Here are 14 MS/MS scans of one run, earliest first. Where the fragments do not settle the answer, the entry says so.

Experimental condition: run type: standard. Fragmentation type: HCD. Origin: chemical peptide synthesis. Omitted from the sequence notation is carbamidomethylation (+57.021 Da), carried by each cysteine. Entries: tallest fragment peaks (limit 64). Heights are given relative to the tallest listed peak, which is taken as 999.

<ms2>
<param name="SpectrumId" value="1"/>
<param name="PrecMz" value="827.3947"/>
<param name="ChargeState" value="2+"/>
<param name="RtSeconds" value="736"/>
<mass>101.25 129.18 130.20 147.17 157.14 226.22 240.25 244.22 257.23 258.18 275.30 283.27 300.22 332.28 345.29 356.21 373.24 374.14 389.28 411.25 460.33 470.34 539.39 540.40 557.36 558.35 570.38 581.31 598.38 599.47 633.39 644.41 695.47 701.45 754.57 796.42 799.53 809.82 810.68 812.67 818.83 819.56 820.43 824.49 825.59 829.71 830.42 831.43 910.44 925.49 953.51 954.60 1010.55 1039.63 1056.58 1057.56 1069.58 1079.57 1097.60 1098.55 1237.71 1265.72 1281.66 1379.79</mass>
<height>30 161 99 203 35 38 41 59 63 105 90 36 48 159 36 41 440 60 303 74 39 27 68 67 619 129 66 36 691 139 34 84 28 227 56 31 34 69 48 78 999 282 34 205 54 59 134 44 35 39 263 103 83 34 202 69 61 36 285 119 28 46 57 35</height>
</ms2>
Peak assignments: none made
Match: RSEPQPEEGSPAGGQK
P(correct): 60%
Close rivals: other (40%)
Precursor neutral mass: 1652.775 Da

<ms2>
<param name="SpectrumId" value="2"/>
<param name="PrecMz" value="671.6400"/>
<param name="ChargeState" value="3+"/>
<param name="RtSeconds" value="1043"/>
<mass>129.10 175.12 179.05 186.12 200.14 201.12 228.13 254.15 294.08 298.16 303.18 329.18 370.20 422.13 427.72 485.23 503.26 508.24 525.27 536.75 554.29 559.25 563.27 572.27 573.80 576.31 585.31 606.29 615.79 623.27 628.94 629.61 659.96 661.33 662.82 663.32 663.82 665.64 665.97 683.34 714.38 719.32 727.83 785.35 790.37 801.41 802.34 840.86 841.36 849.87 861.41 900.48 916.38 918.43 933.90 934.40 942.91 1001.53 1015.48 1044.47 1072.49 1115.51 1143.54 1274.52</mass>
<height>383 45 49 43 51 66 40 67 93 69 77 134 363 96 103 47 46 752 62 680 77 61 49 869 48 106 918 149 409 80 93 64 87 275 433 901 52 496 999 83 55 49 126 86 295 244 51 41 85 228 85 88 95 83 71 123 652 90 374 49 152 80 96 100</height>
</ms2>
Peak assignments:
y6^2 370.20
y7^2 +D 427.72
y8^2 +D 485.23
y10^2 +IE 606.29
y12^2 +QD 727.83
y13^2 +D 785.35
y14^2 +E 849.87
y15^2 +W 942.91
y15^3 628.94
b4 559.25
b6 +QD 802.34
b8 +IE 1044.47
b10 +DD 1274.52
b13^2 +HRN 841.36
b15^2 +QG 933.90
y1-H2O 129.10
y2-H2O 186.12
y5-NH3 585.31
y12-NH3^2 719.32
y14-H2O^2 840.86
y15-NH3^2 934.40
b2-NH3 298.16
precursor-H2O^3 665.64
precursor-NH3^3 665.97
Match: KWEDQDIEDDHRNQGK
P(correct): 99%
Molecular formula: C83H125N27O32 | Monoisotopic mass: 2011.8984 Da | Precursor neutral mass: 2011.898 Da

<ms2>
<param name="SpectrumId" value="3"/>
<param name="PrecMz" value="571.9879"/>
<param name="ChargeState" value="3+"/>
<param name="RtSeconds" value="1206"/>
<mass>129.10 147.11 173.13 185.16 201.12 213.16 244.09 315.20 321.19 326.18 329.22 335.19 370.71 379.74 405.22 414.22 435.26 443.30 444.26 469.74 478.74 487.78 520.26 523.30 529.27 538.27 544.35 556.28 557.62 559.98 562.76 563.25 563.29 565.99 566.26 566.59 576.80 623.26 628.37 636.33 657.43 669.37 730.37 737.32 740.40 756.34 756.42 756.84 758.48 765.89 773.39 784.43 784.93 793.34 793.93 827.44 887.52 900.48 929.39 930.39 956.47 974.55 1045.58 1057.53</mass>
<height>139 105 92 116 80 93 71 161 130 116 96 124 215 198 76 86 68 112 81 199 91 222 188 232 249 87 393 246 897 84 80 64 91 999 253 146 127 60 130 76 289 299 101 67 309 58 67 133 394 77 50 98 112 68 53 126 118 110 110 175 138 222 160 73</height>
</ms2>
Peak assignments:
y1 +K 147.11
y3 +PA 315.20
y4 +K 443.30
y5 +T 544.35
y6 +L 657.43
y6^2 329.22
y7 +T 758.48
y7^2 379.74
y8 +E 887.52
y8^2 444.26
y9 +S 974.55
y9^2 487.78
y10 +A 1045.58
y10^2 523.30
b5 556.28
b6 +I 669.37
b6^2 335.19
b7 +A 740.40
b7^2 370.71
b8 +S 827.44
b8^2 414.22
b9 +E 956.47
b9^2 478.74
b10 +T 1057.53
b10^2 529.27
b12^2 +LT 636.33
b15^2 +KPA 784.43
y1-H2O 129.10
y2-NH3 201.12
y8-H2O^2 435.26
b5-H2O 538.27
b6-H2O^2 326.18
b8-H2O^2 405.22
b9-H2O^2 469.74
b10-H2O^2 520.26
b11-H2O^2 576.80
precursor-H2O^3 565.99
b15^2 isotope 784.93
Match: RPSQSIASETLTKPAK
P(correct): 99%
Molecular formula: C73H128N22O25 | Monoisotopic mass: 1712.9421 Da | Precursor neutral mass: 1712.942 Da

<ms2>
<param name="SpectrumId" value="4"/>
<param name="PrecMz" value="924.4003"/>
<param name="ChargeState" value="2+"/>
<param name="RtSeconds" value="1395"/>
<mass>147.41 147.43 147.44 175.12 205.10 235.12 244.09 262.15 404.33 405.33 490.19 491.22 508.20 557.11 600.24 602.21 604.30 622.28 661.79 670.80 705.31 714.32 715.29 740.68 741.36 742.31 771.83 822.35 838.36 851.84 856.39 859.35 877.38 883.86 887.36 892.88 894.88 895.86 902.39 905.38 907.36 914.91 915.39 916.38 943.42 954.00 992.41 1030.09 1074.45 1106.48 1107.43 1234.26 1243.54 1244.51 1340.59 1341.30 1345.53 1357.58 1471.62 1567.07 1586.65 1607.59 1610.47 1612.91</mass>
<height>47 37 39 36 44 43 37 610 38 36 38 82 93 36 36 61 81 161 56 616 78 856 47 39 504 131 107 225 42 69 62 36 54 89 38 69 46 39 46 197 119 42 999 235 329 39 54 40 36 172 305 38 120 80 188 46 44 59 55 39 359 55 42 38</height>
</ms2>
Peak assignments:
y1 +R 175.12
y2 +S 262.15
y4 +ND 491.22
y5 +L 604.30
y6 +H 741.36
y7 +D 856.39
y8 +S 943.42
y9 +Y 1106.48
y10 +H 1243.54
y10^2 622.28
y11 +P 1340.59
y11^2 670.80
y12^2 +S 714.32
y13^2 +D 771.83
y14^2 +T 822.35
b2 +GF 205.10
b5 +TDS 508.20
b7 +PH 742.31
b8 +Y 905.38
b9 +S 992.41
b10 +D 1107.43
b12 +HL 1357.58
b13 +N 1471.62
b14 +D 1586.65
y11-H2O^2 661.79
y12-H2O^2 705.31
b5-H2O 490.19
b8-H2O 887.36
a8 877.38
precursor-H2O^2 915.39
int(PH) 235.12
int(PHYSD) 600.24
Match: GFTDSPHYSDHLNDSR
P(correct): 99%
Molecular formula: C78H110N24O29 | Monoisotopic mass: 1846.7871 Da | Precursor neutral mass: 1846.786 Da

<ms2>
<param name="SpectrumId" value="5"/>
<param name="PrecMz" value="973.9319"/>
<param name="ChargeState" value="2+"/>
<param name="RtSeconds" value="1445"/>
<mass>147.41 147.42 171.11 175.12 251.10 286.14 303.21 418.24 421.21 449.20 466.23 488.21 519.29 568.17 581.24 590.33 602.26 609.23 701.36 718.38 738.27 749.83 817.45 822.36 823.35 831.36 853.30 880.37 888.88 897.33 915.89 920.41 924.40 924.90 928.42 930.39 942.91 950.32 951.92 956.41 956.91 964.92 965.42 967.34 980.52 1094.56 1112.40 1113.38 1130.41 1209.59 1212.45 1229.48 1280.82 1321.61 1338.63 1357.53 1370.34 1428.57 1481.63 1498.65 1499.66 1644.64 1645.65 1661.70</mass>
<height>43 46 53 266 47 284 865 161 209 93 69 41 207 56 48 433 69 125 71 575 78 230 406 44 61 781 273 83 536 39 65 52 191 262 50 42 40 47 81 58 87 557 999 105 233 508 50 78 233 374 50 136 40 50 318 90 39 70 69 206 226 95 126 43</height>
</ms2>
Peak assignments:
y1 +R 175.12
y2 +K 303.21
y3 +D 418.24
y4 +T 519.29
y5 +A 590.33
y6 +Q 718.38
y7 +V 817.45
y8 +Y 980.52
y9 +N 1094.56
y10 +D 1209.59
y11 +E 1338.63
y12 +C 1498.65
y12^2 749.83
y13^2 +Y 831.36
y14^2 +D 888.88
y15^2 +A 924.40
b2 +VA 171.11
b3 +D 286.14
b4 +Y 449.20
b5 +C 609.23
b6 +E 738.27
b7 +D 853.30
b8 +N 967.34
b9 +Y 1130.41
b10 +V 1229.48
b11 +Q 1357.53
b12 +A 1428.57
b14 +TD 1644.64
y6-NH3 701.36
y11-NH3 1321.61
y12-NH3 1481.63
y13-H2O^2 822.36
y14-NH3^2 880.37
y15-NH3^2 915.89
b8-NH3 950.32
b9-H2O 1112.40
b9-NH3 1113.38
b10-NH3 1212.45
a4 421.21
a5 581.24
precursor-H2O^2 964.92
precursor-NH3^2 965.42
int(DYCE) 568.17
y15^2 isotope 924.90
y12 isotope 1499.66
b14 isotope 1645.65
Match: VADYCEDNYVQATDKR
P(correct): 99%
Molecular formula: C81H123N23O31S | Monoisotopic mass: 1945.8476 Da | Precursor neutral mass: 1945.849 Da

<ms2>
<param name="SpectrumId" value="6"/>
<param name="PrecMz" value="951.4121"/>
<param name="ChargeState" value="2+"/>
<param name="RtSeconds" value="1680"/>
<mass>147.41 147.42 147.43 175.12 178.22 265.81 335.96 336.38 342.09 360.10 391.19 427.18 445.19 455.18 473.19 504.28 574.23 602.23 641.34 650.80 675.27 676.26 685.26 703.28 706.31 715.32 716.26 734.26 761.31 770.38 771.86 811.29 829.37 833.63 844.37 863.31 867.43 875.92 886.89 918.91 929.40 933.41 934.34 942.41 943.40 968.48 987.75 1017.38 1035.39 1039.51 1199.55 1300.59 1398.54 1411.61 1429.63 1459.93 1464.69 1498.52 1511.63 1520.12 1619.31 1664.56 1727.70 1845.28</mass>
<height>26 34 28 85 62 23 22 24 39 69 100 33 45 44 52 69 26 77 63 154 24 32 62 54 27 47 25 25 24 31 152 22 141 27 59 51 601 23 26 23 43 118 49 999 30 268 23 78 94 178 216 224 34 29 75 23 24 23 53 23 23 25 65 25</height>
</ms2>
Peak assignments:
y1 +R 175.12
y3 +TD 391.19
y4 +L 504.28
y5 +H 641.34
y6 +E 770.38
y7 +P 867.43
y8 +T 968.48
y9 +A 1039.51
y10 +C 1199.55
y11 +T 1300.59
y11^2 650.80
y12 +E 1429.63
y12^2 715.32
y13^2 +L 771.86
y14^2 +D 829.37
y15^2 +D 886.89
b3 +EDD 360.10
b4 +L 473.19
b5 +E 602.23
b6 +T 703.28
b7 +C 863.31
b8 +A 934.34
b9 +T 1035.39
b12 +PEH 1398.54
b13 +L 1511.63
b15 +TD 1727.70
y12-H2O 1411.61
y12-H2O^2 706.31
b3-H2O 342.09
b4-H2O 455.18
b6-H2O 685.26
b9-H2O 1017.38
a4 445.19
a5 574.23
precursor-H2O^2 942.41
Match: EDDLETCATPEHLTDR
P(correct): 99%
Molecular formula: C76H120N22O33S | Monoisotopic mass: 1900.8109 Da | Precursor neutral mass: 1900.810 Da

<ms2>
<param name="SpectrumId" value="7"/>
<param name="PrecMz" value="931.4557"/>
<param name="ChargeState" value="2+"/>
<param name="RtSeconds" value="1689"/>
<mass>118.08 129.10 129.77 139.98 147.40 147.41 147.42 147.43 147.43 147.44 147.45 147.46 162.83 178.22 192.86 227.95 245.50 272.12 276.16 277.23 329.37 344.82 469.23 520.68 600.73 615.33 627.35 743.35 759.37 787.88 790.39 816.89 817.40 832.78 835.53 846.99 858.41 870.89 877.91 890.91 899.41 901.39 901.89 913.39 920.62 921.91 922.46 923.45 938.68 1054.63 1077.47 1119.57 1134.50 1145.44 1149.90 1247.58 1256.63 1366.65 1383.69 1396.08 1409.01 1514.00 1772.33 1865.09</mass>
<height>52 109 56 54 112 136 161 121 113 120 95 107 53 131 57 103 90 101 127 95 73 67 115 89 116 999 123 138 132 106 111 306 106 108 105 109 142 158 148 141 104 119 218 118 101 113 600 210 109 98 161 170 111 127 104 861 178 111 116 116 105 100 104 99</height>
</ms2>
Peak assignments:
y2 +EK 276.16
y5 +PIE 615.33
y10 1119.57
y11 +H 1256.63
y13^2 +NF 759.37
y14^2 +D 816.89
b6 743.35
b9 +GYN 1077.47
b10 +G 1134.50
b11 +I 1247.58
b15^2 858.41
y1-H2O 129.10
precursor-H2O^2 922.46
int(PIEE) 469.23
Match: TKDNFHGYNGIPIEEK
P(correct): 99%
Molecular formula: C83H124N22O27 | Monoisotopic mass: 1860.9006 Da | Precursor neutral mass: 1860.897 Da

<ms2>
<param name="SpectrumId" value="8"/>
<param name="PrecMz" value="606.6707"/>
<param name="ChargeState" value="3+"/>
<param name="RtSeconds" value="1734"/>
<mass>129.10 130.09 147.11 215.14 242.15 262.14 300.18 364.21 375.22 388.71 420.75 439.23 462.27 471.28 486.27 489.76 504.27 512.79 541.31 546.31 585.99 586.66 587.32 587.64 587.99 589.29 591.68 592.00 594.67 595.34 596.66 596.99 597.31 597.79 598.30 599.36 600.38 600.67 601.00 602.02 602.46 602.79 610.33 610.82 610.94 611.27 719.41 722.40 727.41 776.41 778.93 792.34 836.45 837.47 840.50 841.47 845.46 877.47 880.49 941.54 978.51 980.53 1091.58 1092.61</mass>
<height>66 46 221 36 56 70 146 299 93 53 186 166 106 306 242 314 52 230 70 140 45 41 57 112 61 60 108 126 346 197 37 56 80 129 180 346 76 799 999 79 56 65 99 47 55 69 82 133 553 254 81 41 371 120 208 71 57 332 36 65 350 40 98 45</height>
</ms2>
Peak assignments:
y1 +K 147.11
y2 +D 262.14
y3 +L 375.22
y4 +E 504.27
y6 +SK 719.41
y7 +G 776.41
y7^2 388.71
y8 +T 877.47
y8^2 439.23
y9 +T 978.51
y9^2 489.76
y10 +I 1091.58
y10^2 546.31
y11^2 +Q 610.33
b4 486.27
b5 +I 599.36
b5^2 300.18
b6 +Q 727.41
b6^2 364.21
b7 +I 840.50
b7^2 420.75
b8 +T 941.54
b8^2 471.28
b13^2 722.40
b14^2 +L 778.93
b15^2 +D 836.45
y1-H2O 129.10
y1-NH3 130.09
b8-H2O^2 462.27
b9-H2O^2 512.79
b10-H2O^2 541.31
precursor-H2O^3 600.67
precursor-NH3^3 601.00
int(IT) 215.14
int(IQ) 242.15
Match: RSEIIQITTGSKELDK
P(correct): 99%
Molecular formula: C77H136N22O28 | Monoisotopic mass: 1816.9894 Da | Precursor neutral mass: 1816.990 Da

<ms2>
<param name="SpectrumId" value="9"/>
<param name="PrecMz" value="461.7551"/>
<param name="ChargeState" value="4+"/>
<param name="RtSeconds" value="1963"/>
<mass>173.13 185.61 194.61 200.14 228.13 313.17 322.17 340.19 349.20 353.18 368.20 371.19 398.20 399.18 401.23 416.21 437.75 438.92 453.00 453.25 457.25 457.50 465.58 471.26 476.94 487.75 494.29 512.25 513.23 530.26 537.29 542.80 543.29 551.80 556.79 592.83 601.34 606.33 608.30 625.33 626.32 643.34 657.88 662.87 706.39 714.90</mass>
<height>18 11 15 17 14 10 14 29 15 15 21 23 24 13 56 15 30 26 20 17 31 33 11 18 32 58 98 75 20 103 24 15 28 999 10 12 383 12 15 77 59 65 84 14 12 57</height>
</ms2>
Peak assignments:
y7^2 437.75
y8^2 +L 494.29
y9^2 +D 551.80
y9^3 368.20
y10^2 +V 601.34
y10^3 401.23
y11^2 +L 657.88
y11^3 438.92
y12^2 +N 714.90
y12^3 476.94
b4 416.21
b5 +N 530.26
b6 +L 643.34
y4-NH3 543.29
y9-H2O^2 542.80
y10-NH3^2 592.83
y12-NH3^2 706.39
b4-H2O 398.20
b4-NH3 399.18
b5-H2O 512.25
b5-NH3 513.23
b6-H2O 625.33
b6-NH3 626.32
precursor-H2O^4 457.25
precursor-NH3^4 457.50
int(IN-CO) 200.14
int(IN) 228.13
Match: QSSINLVDLARSERQK
P(correct): 90%
Molecular formula: C76H134N26O27 | Monoisotopic mass: 1842.9912 Da | Precursor neutral mass: 1842.991 Da

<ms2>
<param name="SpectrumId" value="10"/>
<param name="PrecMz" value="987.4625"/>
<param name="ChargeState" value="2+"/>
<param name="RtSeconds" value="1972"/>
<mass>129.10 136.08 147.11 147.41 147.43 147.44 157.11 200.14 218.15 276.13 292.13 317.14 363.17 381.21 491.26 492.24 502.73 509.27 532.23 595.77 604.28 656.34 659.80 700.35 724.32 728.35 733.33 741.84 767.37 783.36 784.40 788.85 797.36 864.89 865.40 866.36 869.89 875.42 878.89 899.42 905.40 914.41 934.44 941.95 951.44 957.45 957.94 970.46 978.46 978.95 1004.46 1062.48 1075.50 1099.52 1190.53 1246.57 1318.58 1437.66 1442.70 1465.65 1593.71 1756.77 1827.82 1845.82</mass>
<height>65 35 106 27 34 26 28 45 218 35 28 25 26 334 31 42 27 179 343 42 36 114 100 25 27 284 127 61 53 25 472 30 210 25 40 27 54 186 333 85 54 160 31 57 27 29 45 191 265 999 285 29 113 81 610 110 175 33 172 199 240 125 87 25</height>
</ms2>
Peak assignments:
y1 +K 147.11
y2 +A 218.15
y3 +Y 381.21
y4 +Q 509.27
y5 +F 656.34
y6 +Q 784.40
y7 +D 899.42
y8 +A 970.46
y10 +FE 1246.57
y12 +PV 1442.70
b2 +RC 317.14
b4 +SQ 532.23
b6 +PV 728.35
b7 +F 875.42
b8 +E 1004.46
b8^2 502.73
b9 +A 1075.50
b10 +D 1190.53
b10^2 595.77
b11 +Q 1318.58
b11^2 659.80
b12 +F 1465.65
b12^2 733.33
b13 +Q 1593.71
b13^2 797.36
b14 +Y 1756.77
b14^2 878.89
b15 +A 1827.82
b15^2 914.41
y1-H2O 129.10
y2-H2O 200.14
y4-H2O 491.26
y4-NH3 492.24
y6-NH3 767.37
b12-H2O^2 724.32
b13-NH3^2 788.85
b14-H2O^2 869.89
b15-H2O^2 905.40
a6 700.35
a12 1437.66
precursor-H2O^2 978.46
precursor-NH3^2 978.95
int(QF) 276.13
int(QY) 292.13
int(QYA) 363.17
immonium Y 136.08
Match: RCSQPVFEADQFQYAK
P(correct): 99%
Molecular formula: C87H128N24O27S | Monoisotopic mass: 1972.9101 Da | Precursor neutral mass: 1972.910 Da

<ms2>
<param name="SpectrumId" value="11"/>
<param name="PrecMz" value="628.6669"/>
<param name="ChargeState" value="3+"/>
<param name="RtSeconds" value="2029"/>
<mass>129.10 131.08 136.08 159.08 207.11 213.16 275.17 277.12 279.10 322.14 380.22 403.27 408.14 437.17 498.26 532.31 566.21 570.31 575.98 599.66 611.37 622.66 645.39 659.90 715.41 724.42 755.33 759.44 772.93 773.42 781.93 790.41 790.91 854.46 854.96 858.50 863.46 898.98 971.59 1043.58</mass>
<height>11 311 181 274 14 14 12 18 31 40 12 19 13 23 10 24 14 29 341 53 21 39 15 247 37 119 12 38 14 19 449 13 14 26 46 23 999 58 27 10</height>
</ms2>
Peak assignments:
y2 +QK 275.17
y3 +K 403.27
y4 +E 532.31
y5 +I 645.39
y6 +N 759.44
y6^2 380.22
y7 +V 858.50
y8 +L 971.59
y10^2 +HL 611.37
y11^2 +P 659.90
y12^2 +E 724.42
y13^2 +D 781.93
y14^2 +Y 863.46
y14^3 575.98
y15^2 +A 898.98
y15^3 599.66
b2 +SA 159.08
b3 +Y 322.14
b4 +D 437.17
b5 +E 566.21
y1-H2O 129.10
y12-H2O^2 715.41
y13-H2O^2 772.93
y13-NH3^2 773.42
y14-H2O^2 854.46
y14-NH3^2 854.96
a2 131.08
precursor-H2O^3 622.66
int(LV) 213.16
int(YD) 279.10
int(YDE) 408.14
immonium Y 136.08
Match: SAYDEPHLLVNIEKQK
P(correct): 99%
Molecular formula: C84H134N22O27 | Monoisotopic mass: 1882.9789 Da | Precursor neutral mass: 1882.979 Da

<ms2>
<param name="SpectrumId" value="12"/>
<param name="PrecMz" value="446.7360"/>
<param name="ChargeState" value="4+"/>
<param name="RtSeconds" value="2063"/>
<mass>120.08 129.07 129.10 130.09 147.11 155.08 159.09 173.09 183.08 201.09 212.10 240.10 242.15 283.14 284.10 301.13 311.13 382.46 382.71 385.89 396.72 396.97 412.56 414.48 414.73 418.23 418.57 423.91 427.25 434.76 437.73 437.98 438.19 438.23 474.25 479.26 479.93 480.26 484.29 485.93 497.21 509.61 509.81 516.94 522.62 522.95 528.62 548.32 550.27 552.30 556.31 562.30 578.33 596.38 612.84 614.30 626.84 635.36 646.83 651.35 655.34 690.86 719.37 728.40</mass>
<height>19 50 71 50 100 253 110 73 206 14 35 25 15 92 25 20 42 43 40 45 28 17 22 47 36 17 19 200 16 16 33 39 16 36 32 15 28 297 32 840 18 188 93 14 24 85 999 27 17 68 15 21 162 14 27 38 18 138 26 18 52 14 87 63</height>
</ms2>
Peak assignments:
y1 +K 147.11
y9^2 509.81
y10^2 +H 578.33
y10^3 385.89
y11^2 +N 635.36
y11^3 423.91
y12^2 +W 728.40
y12^3 485.93
y13^3 +A 509.61
y13^4 382.46
y14^3 +G 528.62
y14^4 396.72
y15^3 +A 552.30
y15^4 414.48
b2 +EA 201.09
y1-H2O 129.10
y1-NH3 130.09
y11-NH3^2 626.84
b2-H2O 183.08
b3-H2O 240.10
b4-H2O 311.13
b5-H2O 497.21
a2 173.09
int(AG) 129.07
int(WN) 301.13
int(WNH) 438.19
immonium F 120.08
immonium W 159.09
y13^4 isotope 382.71
y14^4 isotope 396.97
y15^4 isotope 414.73
Match: EAGAWNHGTFRLSPLK
P(correct): 99%
Molecular formula: C81H122N24O22 | Monoisotopic mass: 1782.9166 Da | Precursor neutral mass: 1782.915 Da

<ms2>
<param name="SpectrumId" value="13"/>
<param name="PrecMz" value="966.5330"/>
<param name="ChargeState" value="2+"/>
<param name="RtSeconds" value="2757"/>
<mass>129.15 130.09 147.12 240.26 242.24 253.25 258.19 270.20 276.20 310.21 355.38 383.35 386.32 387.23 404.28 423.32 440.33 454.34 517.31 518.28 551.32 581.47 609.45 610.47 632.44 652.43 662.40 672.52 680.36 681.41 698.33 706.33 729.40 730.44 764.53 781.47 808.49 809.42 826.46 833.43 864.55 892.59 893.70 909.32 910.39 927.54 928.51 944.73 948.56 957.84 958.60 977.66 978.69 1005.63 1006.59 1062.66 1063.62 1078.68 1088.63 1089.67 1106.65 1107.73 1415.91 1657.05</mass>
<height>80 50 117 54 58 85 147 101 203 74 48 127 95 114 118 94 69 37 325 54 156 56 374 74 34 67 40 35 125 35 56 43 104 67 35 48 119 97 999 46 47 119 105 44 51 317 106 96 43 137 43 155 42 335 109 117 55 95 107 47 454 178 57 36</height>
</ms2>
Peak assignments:
b9 1106.65
y7-NH3 809.42
b9-H2O 1088.63
Match: IRIPEPWITPPDLQEK
P(correct): 60%
Close rivals: other (40%)
Precursor neutral mass: 1931.051 Da

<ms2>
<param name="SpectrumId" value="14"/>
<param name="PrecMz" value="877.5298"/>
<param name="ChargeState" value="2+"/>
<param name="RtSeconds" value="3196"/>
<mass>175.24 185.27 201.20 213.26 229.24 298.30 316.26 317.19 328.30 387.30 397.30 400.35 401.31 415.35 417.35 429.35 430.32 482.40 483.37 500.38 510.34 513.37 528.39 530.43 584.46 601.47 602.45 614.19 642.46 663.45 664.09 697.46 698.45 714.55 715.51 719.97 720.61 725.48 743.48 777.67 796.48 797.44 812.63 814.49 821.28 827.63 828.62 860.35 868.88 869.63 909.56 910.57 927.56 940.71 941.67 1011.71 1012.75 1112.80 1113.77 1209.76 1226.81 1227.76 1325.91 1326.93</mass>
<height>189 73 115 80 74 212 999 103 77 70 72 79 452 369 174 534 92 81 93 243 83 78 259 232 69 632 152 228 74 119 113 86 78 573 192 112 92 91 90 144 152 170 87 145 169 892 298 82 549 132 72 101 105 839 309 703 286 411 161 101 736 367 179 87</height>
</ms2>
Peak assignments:
y13^2 719.97
Match: LSDLVNTAILIALNKR
P(correct): 60%
Close rivals: other (40%)
Precursor neutral mass: 1753.045 Da